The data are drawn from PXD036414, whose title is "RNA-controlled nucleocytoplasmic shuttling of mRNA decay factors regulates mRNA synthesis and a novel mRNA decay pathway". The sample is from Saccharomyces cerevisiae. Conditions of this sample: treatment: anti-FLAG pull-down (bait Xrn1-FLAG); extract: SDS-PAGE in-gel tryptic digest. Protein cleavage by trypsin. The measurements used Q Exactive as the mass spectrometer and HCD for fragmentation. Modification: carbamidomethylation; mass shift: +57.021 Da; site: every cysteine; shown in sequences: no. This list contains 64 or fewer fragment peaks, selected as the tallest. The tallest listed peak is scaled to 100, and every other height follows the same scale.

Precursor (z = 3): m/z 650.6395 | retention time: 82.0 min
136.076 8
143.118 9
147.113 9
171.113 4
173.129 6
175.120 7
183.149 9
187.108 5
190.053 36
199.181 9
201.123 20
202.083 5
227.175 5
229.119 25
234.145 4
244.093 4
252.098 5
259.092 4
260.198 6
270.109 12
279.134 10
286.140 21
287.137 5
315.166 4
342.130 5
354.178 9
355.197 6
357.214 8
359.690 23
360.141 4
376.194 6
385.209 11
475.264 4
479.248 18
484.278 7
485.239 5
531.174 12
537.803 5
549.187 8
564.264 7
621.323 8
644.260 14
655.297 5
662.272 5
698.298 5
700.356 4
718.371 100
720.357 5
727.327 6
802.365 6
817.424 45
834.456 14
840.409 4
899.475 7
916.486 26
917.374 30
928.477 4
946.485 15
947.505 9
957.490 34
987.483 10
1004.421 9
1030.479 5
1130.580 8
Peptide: [Acetyl]-M[Oxidation]EETIENVEVPSSNVSK (0.99)
Modified residues: acetylation on the N-terminus and oxidation on M1; Chemical formula: C80H132N20O34S; Monoisotopic mass: 1948.8936 Da; Explained intensity: 35%; Taxon: Saccharomyces cerevisiae
Fragment assignments:
mz,ion
718.371,y7
190.053,b1
359.690,y7^2+
946.485,y9
644.260,b5-H2O
531.174,b4-H2O
1004.421,b8
147.113,y1
621.323,y6
549.187,b4
485.239,int(PSSNV)
342.130,int(EET-H2O)
662.272,b5
928.477,y9-H2O
234.145,y2
360.141,int(EET)